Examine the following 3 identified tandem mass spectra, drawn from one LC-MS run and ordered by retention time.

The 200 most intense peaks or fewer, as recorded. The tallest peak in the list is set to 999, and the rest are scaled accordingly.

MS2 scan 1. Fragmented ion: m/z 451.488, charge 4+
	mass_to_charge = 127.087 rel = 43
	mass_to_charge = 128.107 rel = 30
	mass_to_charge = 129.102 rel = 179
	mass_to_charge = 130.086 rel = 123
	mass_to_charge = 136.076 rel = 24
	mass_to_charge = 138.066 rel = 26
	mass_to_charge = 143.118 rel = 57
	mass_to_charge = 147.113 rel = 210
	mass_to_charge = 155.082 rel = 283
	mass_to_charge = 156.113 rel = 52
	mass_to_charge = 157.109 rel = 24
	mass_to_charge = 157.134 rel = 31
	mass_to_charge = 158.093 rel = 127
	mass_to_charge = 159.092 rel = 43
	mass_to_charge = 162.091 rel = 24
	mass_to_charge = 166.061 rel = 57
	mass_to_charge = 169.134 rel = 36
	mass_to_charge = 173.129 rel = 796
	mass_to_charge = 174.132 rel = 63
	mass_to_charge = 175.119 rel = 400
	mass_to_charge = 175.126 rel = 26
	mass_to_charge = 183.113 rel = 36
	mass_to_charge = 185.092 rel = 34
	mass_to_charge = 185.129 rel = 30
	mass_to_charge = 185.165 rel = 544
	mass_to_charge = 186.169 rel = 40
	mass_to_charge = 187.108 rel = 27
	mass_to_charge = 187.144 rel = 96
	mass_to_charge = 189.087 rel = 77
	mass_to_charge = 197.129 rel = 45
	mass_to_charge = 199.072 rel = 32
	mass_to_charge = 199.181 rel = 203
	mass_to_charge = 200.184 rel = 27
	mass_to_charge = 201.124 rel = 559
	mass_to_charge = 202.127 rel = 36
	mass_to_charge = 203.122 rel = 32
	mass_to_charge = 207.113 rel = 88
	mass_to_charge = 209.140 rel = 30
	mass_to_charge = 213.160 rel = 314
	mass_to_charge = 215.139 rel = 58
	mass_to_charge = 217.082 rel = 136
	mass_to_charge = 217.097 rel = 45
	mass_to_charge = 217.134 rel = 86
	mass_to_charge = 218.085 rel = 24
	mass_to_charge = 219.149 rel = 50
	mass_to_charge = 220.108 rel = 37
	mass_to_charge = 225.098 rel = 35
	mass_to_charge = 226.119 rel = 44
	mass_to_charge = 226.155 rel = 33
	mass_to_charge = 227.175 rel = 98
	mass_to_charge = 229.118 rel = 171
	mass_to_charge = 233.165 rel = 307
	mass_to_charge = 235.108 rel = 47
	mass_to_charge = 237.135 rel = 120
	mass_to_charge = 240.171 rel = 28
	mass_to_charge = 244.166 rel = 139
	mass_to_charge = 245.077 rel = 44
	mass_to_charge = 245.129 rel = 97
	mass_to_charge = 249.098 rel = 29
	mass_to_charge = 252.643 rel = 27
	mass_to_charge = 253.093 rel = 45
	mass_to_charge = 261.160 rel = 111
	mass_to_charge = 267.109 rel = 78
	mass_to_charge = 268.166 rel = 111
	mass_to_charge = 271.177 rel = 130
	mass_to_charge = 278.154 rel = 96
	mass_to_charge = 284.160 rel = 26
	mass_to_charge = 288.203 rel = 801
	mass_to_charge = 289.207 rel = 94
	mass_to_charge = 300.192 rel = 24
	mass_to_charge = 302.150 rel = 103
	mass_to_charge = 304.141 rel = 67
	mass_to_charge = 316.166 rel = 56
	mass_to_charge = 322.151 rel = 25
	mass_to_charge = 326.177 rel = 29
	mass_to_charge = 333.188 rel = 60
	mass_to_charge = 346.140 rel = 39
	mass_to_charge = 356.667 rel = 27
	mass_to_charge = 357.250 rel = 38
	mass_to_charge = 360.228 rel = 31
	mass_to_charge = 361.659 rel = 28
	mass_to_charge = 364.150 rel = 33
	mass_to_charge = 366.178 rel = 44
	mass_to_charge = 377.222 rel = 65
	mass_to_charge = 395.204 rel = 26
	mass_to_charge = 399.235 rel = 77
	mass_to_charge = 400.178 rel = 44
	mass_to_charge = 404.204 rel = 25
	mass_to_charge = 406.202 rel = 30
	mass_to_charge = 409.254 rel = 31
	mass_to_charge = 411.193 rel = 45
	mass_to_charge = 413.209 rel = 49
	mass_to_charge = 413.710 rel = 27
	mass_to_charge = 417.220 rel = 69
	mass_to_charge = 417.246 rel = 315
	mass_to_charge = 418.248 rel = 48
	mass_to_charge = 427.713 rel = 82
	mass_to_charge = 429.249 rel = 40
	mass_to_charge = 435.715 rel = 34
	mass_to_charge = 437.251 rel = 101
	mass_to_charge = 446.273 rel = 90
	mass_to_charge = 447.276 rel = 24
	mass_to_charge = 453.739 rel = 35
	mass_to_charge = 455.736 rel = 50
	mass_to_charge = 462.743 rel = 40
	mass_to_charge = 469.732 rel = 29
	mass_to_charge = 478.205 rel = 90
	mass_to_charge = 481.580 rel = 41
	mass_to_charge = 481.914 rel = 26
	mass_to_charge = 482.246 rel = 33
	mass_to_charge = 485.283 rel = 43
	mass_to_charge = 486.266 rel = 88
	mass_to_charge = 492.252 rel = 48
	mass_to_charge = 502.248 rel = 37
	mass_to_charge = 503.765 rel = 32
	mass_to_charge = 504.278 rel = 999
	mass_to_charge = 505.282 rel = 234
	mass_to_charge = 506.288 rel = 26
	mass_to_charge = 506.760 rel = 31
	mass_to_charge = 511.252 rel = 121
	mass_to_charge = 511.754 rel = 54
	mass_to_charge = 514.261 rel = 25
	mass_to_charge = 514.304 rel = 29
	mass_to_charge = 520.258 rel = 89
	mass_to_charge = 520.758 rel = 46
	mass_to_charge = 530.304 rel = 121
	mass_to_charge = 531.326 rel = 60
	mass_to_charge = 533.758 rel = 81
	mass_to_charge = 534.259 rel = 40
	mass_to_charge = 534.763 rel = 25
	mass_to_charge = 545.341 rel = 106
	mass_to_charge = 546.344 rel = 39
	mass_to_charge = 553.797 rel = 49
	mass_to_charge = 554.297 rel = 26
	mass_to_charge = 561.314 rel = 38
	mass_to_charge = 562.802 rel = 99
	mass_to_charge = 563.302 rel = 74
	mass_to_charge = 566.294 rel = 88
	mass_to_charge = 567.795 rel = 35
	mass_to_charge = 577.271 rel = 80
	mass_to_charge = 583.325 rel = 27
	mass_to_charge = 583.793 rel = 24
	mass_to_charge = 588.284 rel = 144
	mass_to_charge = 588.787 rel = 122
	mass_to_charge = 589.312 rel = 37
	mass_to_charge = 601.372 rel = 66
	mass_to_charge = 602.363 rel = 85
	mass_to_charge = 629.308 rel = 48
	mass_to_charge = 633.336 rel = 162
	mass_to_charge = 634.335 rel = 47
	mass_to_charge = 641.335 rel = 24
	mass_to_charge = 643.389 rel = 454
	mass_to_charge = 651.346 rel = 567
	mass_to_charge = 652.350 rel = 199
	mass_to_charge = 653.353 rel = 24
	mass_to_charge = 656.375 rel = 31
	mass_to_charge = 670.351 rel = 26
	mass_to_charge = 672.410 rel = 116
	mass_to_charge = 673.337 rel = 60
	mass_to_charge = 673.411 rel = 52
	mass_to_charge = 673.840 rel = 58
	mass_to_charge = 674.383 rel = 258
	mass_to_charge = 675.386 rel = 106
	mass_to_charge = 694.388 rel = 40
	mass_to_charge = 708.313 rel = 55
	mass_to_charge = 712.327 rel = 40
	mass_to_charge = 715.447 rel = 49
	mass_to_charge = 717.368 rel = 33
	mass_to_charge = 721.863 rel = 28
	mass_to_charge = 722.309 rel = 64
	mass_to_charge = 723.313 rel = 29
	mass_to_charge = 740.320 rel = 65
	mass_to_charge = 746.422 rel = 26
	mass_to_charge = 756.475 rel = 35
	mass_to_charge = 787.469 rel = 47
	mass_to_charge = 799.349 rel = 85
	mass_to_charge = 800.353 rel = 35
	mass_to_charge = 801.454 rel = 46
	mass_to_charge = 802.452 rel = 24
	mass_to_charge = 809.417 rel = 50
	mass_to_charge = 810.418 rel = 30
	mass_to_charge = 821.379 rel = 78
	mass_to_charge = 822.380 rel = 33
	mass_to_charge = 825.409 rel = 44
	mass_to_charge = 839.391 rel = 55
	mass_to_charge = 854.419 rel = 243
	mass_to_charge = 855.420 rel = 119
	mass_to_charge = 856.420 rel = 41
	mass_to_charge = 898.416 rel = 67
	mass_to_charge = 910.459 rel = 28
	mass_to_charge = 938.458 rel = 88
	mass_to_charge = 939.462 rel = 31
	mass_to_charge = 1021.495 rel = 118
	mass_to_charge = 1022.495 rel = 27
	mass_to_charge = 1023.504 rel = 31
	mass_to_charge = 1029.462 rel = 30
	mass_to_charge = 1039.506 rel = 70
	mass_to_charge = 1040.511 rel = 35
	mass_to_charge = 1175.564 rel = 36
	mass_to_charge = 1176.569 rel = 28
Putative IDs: {"SLVHEKDETIFSEIR": 0.99}
Formula: C79H127N21O27
Calculated mass: 1801.9210 Da
Organism: Dicentrarchus labrax
Assigned peaks: 504.278 -> y4, 288.203 -> y2, 173.129 -> a2, 651.346 -> y5, 201.124 -> b2, 185.165 -> internal LV-CO, 175.119 -> y1, 417.246 -> y3, 213.160 -> internal LV, 233.165 -> internal IF-CO, 505.282 -> y4 isotope, 652.350 -> y5 isotope, 633.336 -> y5-H2O, 217.082 -> internal SE, 271.177 -> y2-NH3, 158.093 -> y1-NH3, 511.252 -> b9-H2O++, 237.135 -> internal VH, 1021.495 -> b9-H2O, 261.160 -> internal IF, 437.251 -> b4, 187.144 -> internal TI-CO, 289.207 -> y2 isotope, 520.258 -> b9++, 207.113 -> internal FS-CO, 938.458 -> b8, 566.294 -> b5, 486.266 -> y4-H2O, 267.109 -> internal HE, 399.235 -> y3-H2O, 189.087 -> internal SE-CO, 1039.506 -> b9, 174.132 -> a2 isotope, 215.139 -> internal TI, 511.754 -> b9-H2O++ isotope, 809.417 -> b7, 418.248 -> y3 isotope, 634.335 -> y5-H2O isotope, 235.108 -> internal FS, 520.758 -> b9++ isotope, 197.129 -> internal TI-H2O, 217.097 -> internal FS-H2O, 245.077 -> internal DE, 366.178 -> internal VHE, 694.388 -> b6, 186.169 -> internal LV-CO isotope, 346.140 -> internal FSE-H2O, 183.113 -> b2-H2O, 202.127 -> b2 isotope, 1040.511 -> b9 isotope, 567.795 -> b10-H2O++, 364.150 -> internal FSE, 199.072 -> internal SE-H2O, 939.462 -> b8 isotope, 1023.504 -> b9-H2O 2nd isotope, 409.254 -> a4, 209.140 -> internal VH-CO, 810.418 -> b7 isotope, 326.177 -> y5++, 249.098 -> internal HE-H2O, 469.732 -> b8++, 910.459 -> a8, 1022.495 -> b9-H2O isotope, 252.643 -> y4++, 746.422 -> y6-H2O, 506.288 -> y4 2nd isotope, 395.204 -> internal HEK, 157.109 -> y1-H2O, 653.353 -> y5 2nd isotope, 300.192 -> b3, 218.085 -> internal SE isotope

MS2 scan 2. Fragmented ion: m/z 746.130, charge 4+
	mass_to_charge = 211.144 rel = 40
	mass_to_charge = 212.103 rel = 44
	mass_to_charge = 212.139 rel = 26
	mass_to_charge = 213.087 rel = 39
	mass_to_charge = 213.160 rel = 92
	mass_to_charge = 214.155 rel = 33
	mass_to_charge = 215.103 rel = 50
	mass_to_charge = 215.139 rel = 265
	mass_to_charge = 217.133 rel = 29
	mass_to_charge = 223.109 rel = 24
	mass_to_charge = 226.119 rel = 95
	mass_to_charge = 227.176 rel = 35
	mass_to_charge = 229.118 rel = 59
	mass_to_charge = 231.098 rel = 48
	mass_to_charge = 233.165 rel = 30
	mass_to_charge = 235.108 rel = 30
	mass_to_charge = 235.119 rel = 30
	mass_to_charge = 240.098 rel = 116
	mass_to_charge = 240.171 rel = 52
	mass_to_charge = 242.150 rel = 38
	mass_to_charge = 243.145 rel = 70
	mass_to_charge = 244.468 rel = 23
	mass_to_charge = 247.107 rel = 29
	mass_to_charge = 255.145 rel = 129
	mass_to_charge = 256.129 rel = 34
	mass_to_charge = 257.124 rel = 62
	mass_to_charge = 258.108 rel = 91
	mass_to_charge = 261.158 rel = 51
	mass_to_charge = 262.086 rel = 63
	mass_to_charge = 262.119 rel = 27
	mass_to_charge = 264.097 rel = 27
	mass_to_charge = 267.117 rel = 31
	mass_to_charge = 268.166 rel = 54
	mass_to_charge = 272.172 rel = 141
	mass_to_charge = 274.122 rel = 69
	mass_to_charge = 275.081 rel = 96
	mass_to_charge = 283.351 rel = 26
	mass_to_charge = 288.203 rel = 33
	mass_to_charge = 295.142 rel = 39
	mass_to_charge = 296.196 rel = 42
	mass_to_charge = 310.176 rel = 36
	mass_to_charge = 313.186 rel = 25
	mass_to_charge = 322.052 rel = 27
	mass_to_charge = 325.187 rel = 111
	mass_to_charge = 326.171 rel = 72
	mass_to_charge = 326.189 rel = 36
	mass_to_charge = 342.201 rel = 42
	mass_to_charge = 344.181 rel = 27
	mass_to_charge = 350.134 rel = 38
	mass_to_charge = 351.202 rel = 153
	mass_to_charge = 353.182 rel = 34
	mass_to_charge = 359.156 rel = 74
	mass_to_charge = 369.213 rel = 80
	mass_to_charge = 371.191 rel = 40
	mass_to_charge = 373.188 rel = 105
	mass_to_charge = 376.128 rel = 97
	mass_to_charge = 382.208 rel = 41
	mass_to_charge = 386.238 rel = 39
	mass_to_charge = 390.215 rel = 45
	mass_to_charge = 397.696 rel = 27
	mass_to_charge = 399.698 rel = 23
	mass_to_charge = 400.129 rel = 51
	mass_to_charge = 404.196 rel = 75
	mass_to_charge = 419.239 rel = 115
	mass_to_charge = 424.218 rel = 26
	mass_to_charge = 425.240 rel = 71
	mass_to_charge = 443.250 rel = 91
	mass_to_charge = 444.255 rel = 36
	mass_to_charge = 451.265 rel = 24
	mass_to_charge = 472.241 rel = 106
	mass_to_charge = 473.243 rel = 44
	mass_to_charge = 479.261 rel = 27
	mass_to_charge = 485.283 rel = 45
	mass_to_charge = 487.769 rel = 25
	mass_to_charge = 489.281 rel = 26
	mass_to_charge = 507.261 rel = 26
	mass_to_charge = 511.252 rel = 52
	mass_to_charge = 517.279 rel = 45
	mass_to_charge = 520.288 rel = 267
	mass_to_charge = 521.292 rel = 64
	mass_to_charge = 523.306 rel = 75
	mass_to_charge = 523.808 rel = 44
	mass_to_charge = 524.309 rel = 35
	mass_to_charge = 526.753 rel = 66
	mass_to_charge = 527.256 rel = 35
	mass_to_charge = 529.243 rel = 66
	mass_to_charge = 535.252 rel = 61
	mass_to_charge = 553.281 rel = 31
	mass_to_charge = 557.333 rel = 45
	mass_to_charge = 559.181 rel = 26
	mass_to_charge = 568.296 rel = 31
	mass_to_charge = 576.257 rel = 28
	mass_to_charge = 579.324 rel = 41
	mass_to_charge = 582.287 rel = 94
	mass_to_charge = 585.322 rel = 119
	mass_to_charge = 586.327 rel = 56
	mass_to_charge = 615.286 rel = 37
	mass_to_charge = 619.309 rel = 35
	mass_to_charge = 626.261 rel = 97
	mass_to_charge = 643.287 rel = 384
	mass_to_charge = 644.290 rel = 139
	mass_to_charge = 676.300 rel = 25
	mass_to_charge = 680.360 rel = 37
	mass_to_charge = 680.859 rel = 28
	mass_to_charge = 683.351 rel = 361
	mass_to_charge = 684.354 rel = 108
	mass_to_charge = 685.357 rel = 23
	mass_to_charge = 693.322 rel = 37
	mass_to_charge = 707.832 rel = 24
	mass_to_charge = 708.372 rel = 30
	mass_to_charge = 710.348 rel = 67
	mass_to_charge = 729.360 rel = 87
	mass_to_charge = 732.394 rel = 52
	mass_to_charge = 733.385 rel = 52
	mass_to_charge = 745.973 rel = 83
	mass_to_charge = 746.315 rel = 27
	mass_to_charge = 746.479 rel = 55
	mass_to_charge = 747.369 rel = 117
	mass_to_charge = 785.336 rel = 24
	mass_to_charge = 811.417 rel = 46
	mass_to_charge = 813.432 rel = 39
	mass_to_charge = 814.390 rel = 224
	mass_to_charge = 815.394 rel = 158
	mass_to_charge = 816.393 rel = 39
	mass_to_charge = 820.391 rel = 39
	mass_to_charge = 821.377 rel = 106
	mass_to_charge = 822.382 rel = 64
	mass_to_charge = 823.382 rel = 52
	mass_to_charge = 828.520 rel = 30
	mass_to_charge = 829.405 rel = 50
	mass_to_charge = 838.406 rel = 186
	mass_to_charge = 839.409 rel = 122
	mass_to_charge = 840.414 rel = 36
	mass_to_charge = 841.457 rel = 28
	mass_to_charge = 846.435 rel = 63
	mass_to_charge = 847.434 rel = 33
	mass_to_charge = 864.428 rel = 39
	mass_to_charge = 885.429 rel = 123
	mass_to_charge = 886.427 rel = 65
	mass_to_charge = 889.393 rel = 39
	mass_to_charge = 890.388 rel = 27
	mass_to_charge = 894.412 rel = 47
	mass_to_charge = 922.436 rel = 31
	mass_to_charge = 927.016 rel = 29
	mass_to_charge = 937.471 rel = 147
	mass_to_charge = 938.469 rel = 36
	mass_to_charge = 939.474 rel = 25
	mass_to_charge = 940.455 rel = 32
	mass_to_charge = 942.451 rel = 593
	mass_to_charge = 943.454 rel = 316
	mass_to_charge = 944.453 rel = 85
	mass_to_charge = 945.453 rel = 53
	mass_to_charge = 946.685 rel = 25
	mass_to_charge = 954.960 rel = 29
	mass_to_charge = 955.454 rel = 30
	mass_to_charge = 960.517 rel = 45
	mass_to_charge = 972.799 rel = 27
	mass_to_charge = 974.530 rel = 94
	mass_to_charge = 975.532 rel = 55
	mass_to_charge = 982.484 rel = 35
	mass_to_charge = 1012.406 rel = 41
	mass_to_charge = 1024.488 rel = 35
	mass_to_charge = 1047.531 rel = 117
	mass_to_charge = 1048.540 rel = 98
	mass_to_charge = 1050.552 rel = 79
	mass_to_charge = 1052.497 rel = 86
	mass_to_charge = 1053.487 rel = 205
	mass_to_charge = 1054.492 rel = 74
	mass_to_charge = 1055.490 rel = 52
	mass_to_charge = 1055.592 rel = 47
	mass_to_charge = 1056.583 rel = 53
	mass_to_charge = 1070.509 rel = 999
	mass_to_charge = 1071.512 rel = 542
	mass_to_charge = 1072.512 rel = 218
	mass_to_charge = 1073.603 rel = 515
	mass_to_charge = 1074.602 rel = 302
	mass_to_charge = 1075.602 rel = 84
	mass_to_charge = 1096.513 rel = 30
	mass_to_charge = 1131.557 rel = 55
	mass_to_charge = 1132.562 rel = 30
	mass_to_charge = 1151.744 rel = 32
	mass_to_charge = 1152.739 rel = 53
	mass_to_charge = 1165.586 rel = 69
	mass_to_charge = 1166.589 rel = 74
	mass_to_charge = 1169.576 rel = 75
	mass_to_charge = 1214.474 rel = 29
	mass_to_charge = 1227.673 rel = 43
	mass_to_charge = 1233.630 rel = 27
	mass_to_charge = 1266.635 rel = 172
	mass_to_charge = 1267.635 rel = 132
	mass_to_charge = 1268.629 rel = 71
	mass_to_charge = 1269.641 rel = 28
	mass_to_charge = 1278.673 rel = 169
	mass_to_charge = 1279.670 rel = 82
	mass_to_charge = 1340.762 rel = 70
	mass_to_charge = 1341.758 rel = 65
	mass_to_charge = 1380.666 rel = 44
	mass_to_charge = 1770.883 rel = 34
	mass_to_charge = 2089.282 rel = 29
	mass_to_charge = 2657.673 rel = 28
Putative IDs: {"LTEQIFNKVPGITC[+57.0215]NPVQGAMYTFPR": 0.99}
Formula: C134H209N35O38S2
Calculated mass: 2980.4939 Da
Assigned peaks: 1070.509 -> y9, 942.451 -> y8, 1071.512 -> y9 isotope, 1073.603 -> b9, 643.287 -> internal PGITC[+57.0215]N, 683.351 -> y5, 943.454 -> y8 isotope, 1074.602 -> b9 isotope, 520.288 -> y4, 215.139 -> b2, 814.390 -> y6, 1072.512 -> y9 2nd isotope, 1053.487 -> y9-NH3, 1266.635 -> y11, 815.394 -> y6 isotope, 272.172 -> y2, 644.290 -> internal PGITC[+57.0215]N isotope, 1267.635 -> y11 isotope, 255.145 -> y2-NH3, 885.429 -> y7, 585.322 -> b5, 240.098 -> internal EQ-H2O, 419.239 -> y3, 325.187 -> internal PVQ, 684.354 -> y5 isotope, 472.241 -> b4, 821.377 -> y14++, 376.128 -> internal TC[+57.0215]N, 275.081 -> internal C[+57.0215]N, 974.530 -> b8, 258.108 -> internal EQ, 1052.497 -> y9-H2O, 944.453 -> y8 2nd isotope, 1075.602 -> b9 2nd isotope, 369.213 -> internal PGIT, 1169.576 -> y10, 1054.492 -> y9-NH3 isotope, 359.156 -> internal TEQ, 326.171 -> b3-H2O, 1268.629 -> y11 2nd isotope, 1340.762 -> b12, 243.145 -> internal NK, 526.753 -> y9-H2O++, 529.243 -> internal PGITC[+57.0215], 1341.758 -> b12 isotope, 886.427 -> y7 isotope, 521.292 -> y4 isotope, 262.086 -> internal TC[+57.0215], 846.435 -> b7, 257.124 -> internal QGA, 586.327 -> b5 isotope, 975.532 -> b8 isotope, 268.166 -> internal PGI, 945.453 -> y8 3rd isotope, 1055.490 -> y9-NH3 2nd isotope, 732.394 -> b6, 261.158 -> internal IF, 829.405 -> b7-NH3, 231.098 -> internal TE, 1055.592 -> b9-H2O, 557.333 -> a5, 390.215 -> internal FNK, 473.243 -> b4 isotope, 1380.666 -> y12, 212.103 -> internal NP, 1227.673 -> b11, 382.208 -> internal PVQG, 371.191 -> internal EQI, 816.393 -> y6 2nd isotope, 213.087 -> internal TE-H2O, 242.150 -> internal QI, 326.189 -> internal PVQ isotope, 527.256 -> y9-H2O++ isotope, 353.182 -> internal EQI-H2O, 847.434 -> b7 isotope, 214.155 -> internal QI-CO, 568.296 -> b5-NH3, 233.165 -> internal IF-CO, 955.454 -> y17++ isotope, 954.960 -> y17++, 1269.641 -> y11 3rd isotope, 479.261 -> b8-NH3++, 344.181 -> b3, 262.119 -> internal FN, 489.281 -> internal FNKV, 487.769 -> b8++, 685.357 -> y5 2nd isotope

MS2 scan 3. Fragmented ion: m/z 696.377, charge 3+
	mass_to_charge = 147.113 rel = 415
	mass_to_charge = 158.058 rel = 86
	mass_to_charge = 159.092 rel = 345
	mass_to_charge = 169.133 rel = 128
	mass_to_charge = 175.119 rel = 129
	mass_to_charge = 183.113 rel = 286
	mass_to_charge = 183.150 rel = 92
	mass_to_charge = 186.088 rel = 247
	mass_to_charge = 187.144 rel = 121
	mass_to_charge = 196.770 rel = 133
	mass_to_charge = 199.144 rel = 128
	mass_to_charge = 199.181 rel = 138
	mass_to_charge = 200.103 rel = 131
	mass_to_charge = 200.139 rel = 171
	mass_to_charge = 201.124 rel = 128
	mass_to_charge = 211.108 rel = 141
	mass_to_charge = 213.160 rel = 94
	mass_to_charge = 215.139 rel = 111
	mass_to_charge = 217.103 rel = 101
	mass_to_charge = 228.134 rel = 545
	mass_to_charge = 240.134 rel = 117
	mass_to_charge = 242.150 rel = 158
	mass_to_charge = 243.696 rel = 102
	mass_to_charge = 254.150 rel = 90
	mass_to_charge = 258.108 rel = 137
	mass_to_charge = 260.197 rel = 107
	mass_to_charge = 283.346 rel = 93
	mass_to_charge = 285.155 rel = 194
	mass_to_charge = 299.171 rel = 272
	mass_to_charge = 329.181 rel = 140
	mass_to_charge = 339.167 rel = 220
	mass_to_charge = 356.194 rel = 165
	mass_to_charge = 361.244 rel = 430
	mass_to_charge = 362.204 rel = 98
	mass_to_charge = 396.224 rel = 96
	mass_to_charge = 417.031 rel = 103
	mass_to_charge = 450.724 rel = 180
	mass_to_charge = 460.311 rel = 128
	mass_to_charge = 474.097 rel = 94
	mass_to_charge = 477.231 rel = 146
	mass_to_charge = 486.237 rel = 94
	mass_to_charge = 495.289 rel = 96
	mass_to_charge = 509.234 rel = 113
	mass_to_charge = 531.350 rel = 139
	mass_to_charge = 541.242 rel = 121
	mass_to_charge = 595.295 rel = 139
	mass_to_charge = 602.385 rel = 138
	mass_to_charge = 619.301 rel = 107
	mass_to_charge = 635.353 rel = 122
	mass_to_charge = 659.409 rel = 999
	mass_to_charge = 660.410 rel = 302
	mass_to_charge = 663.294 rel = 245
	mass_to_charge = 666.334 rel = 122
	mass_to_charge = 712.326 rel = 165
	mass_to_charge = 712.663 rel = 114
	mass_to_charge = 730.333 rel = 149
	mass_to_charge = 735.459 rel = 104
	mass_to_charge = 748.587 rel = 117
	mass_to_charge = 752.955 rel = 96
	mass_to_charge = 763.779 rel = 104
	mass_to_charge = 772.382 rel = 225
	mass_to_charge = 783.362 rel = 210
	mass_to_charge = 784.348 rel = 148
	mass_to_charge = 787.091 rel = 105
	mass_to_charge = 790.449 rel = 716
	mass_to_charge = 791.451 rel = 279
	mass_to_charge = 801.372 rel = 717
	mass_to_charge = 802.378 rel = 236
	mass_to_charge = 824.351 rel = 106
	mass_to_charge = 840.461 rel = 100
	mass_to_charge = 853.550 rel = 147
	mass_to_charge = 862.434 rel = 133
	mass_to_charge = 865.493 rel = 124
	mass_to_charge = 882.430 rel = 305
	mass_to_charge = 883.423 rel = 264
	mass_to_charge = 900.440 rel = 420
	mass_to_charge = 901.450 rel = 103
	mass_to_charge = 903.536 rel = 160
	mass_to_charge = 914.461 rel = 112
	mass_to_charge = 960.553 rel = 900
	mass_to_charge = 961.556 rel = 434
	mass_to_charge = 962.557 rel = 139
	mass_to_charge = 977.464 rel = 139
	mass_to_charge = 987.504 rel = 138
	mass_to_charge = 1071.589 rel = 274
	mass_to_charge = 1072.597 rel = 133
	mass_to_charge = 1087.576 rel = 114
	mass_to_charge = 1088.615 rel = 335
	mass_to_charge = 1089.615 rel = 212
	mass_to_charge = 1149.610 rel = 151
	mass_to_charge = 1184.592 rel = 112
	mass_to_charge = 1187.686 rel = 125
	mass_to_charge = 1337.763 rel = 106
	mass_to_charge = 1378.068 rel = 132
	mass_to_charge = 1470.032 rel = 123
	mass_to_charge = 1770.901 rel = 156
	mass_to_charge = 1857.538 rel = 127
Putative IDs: {"QVQSTGEAVVQGLMGAAVTLK": 0.99}
Formula: C89H155N25O30S
Calculated mass: 2086.1092 Da
Organism: Dicentrarchus labrax
Assigned peaks: 659.409 -> y7, 960.553 -> y10, 801.372 -> b8, 790.449 -> y8, 228.134 -> b2, 961.556 -> y10 isotope, 361.244 -> y3, 900.440 -> b9, 147.113 -> y1, 1088.615 -> y11, 882.430 -> b9-H2O, 660.410 -> y7 isotope, 183.113 -> internal VT-H2O, 791.451 -> y8 isotope, 1071.589 -> y11-NH3, 299.171 -> internal QGL, 883.423 -> b9-NH3, 186.088 -> internal QG, 802.378 -> b8 isotope, 339.167 -> b3-NH3, 1089.615 -> y11 isotope, 783.362 -> b8-H2O, 285.155 -> internal VQG, 200.139 -> a2, 712.326 -> b7-H2O, 356.194 -> b3, 903.536 -> y9, 242.150 -> internal AAV, 730.333 -> b7, 784.348 -> b8-NH3, 211.108 -> b2-NH3, 531.350 -> y5, 962.557 -> y10 2nd isotope, 602.385 -> y6, 258.108 -> internal GEA, 1072.597 -> y11-NH3 isotope, 200.103 -> internal GAA, 201.124 -> internal VT, 460.311 -> y4, 199.144 -> internal VV, 1187.686 -> y12, 187.144 -> internal TL-CO, 1184.592 -> b12, 215.139 -> internal TL, 260.197 -> y2, 901.450 -> b9 isotope

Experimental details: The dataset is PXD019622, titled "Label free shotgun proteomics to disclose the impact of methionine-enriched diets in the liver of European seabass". The biological material was derived from Dicentrarchus labrax. Experimental condition: material: liver; time: 85 days of feeding. Protease used: trypsin. The measurements were made on Q Exactive.